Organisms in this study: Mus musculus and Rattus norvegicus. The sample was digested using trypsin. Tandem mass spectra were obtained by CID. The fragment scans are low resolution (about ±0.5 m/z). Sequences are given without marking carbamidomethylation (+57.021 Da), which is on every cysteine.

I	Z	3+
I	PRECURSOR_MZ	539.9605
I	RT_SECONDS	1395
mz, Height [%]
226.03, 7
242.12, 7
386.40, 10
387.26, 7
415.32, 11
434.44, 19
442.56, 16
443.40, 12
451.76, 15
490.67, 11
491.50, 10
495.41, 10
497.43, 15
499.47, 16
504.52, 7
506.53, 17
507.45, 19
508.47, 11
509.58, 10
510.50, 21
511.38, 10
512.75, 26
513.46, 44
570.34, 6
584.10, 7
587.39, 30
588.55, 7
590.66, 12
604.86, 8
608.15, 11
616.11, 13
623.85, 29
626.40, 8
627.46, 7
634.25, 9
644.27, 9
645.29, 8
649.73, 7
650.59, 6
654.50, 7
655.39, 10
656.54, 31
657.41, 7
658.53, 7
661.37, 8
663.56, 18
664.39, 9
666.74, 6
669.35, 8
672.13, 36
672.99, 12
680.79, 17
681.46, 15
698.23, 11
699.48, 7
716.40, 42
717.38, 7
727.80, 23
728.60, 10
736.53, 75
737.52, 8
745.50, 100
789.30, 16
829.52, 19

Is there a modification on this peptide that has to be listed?
Negative.

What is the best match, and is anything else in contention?
GKSLDQCAEILQKK
Assignment confidence: high, 95%
Alternatives: none

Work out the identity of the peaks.
m/z 829.52: y7
m/z 415.32: y7²⁺
m/z 789.30: b7
m/z 672.13: b12²⁺
m/z 736.53: b13²⁺
m/z 495.41: b9²⁺ or y8²⁺